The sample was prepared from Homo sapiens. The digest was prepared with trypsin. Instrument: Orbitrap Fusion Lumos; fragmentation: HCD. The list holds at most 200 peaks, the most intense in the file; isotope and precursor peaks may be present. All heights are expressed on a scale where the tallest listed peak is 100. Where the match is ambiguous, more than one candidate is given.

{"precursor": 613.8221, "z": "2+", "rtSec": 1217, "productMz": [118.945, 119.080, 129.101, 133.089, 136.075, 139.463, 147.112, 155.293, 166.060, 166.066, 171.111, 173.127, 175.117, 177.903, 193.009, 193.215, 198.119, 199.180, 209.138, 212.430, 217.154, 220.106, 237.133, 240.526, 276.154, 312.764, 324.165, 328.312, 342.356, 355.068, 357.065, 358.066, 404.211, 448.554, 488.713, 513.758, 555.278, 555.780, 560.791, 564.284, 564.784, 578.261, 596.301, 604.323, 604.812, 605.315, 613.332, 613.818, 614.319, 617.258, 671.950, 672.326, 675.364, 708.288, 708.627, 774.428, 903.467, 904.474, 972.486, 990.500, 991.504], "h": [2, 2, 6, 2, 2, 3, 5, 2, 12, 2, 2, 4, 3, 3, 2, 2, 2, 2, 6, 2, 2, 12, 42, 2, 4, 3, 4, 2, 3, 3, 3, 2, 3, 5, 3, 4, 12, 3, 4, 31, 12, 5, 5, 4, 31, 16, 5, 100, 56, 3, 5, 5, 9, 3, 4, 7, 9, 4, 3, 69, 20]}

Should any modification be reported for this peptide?
Nope.

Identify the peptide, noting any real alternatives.
VHSEVASLQEK
Assignment confidence: almost certain

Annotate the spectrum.
129.10: y1-H2O; 147.11: y1; 171.11: int(VA); 209.14: a2; 237.13: b2; 276.15: y2; 324.17: b3; 404.21: y3; 555.28: y10-H2O 2+; 555.78: y10-H2O 2+ 13C; 564.28: y10 2+; 564.78: y10 2+ 13C; 604.32: y5; 604.81: precursor-H2O 2+; 605.32: precursor-H2O 2+ 13C; 613.82: precursor 2+; 614.32: precursor 2+ 13C; 675.36: y6; 774.43: y7; 903.47: y8; 904.47: y8 13C; 972.49: y9-H2O; 990.50: y9; 991.50: y9 13C

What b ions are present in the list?
b2 and b3.

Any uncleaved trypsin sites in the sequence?
None were missed.

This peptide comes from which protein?
Acyl-coenzyme A thioesterase 9, mitochondrial (ACOT9, Q9Y305), residues 373 to 383.